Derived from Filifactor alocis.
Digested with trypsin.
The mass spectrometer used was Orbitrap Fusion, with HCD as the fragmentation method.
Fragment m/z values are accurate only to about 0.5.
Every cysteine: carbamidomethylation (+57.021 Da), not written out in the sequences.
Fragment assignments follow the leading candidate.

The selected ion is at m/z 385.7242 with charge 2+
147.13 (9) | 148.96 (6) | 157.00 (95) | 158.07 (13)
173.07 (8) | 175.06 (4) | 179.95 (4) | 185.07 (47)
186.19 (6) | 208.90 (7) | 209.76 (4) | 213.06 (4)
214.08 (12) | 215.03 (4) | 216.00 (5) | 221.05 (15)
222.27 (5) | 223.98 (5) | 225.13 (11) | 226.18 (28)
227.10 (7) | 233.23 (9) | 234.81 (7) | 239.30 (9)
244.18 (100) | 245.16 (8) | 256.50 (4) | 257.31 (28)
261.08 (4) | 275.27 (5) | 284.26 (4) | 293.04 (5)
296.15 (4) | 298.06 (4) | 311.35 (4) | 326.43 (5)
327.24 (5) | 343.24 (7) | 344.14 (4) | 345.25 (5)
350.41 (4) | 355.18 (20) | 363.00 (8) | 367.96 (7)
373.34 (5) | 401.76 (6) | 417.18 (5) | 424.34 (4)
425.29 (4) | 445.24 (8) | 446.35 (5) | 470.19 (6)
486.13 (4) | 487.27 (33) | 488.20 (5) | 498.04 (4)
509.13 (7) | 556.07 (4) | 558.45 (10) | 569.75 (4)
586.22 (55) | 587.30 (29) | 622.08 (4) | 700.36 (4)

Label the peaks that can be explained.
147.13	y1+ +K
244.18	y2+ +P
373.34	y3+ +E
487.27	y4+ +N
586.22	y5+ +V
185.07	b2+ +AL
284.26	b3+ +V
226.18	y2-H2O+
355.18	y3-H2O+
470.19	y4-NH3+
157.00	a2+
488.20	y4+ iso1

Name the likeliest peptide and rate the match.
ALVNEPK
Match confidence: 0.99